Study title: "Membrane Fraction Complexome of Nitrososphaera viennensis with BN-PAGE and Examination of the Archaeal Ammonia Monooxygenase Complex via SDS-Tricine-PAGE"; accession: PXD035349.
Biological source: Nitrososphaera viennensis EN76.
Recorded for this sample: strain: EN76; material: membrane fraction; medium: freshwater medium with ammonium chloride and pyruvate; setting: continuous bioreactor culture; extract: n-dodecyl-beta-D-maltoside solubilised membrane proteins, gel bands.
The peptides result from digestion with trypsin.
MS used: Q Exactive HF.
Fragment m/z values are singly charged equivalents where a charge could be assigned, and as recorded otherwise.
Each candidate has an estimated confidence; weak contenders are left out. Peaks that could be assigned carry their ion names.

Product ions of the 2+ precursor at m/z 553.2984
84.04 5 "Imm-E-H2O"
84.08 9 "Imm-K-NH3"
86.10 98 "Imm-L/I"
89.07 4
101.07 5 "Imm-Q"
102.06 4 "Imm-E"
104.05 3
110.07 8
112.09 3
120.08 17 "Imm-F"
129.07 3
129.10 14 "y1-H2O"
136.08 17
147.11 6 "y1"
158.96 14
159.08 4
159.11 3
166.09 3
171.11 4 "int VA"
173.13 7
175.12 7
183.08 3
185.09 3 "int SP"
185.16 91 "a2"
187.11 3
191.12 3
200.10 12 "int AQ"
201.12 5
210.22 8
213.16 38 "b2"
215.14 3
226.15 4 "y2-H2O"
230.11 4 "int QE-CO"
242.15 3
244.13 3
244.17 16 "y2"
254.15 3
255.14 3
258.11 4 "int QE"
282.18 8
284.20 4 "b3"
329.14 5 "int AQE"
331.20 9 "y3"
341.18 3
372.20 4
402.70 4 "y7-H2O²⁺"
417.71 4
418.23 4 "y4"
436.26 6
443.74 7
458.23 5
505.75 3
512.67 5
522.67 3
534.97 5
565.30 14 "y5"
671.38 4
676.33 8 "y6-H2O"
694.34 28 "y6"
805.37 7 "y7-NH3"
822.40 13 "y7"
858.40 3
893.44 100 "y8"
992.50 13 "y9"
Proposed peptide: LVAQEFSSPK
Confidence: almost certain, 99%
Molecular formula: C50H80N12O16
Mass error: +0.7 ppm
Intensity explained: 76%
From protein: Potassium translocating ATPase, subunit C (kdpC, A0A060HKF0)
Protein positions: 58-67
Neutral mass: 1104.582 Da
Order taken from the database: none